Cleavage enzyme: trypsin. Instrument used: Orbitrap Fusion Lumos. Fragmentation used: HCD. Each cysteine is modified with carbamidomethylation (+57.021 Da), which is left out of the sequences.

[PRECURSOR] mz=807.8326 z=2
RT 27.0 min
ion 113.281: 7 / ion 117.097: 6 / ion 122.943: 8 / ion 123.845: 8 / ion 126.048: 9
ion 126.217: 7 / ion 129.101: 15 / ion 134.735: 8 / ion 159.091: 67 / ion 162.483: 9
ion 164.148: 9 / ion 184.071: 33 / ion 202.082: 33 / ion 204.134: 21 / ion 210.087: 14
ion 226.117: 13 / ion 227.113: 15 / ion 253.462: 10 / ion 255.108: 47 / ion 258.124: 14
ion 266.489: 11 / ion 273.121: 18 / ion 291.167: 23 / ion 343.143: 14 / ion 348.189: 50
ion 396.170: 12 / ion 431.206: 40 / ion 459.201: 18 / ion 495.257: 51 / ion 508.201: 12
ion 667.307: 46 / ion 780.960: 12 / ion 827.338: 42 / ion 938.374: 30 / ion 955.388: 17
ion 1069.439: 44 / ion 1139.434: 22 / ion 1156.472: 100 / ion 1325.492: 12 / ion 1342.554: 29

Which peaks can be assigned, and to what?
129.10 = y_1-H2O, 159.09 = imm(W), 184.07 = b_3-H2O, 202.08 = b_3, 204.13 = y_2, 255.11 = b_4-H2O, 258.12 = int AW, 273.12 = b_4, 291.17 = y_3, 348.19 = y_4, 431.21 = a_5, 459.20 = b_5, 495.26 = y_5, 667.31 = y_7, 827.34 = y_8, 938.37 = y_9-NH3, 955.39 = y_9, 1069.44 = y_10, 1156.47 = y_11, 1342.55 = y_12

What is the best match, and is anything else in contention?
GGSAWSNQCGDFGSGK [high, 99%]

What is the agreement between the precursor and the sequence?
Calculated m/z 807.8337 implies an error of -1.4 ppm.

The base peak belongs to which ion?
It is y_11 at m/z 1156.472: the last 11 residues (SNQCGDFGSGK), charge 1+.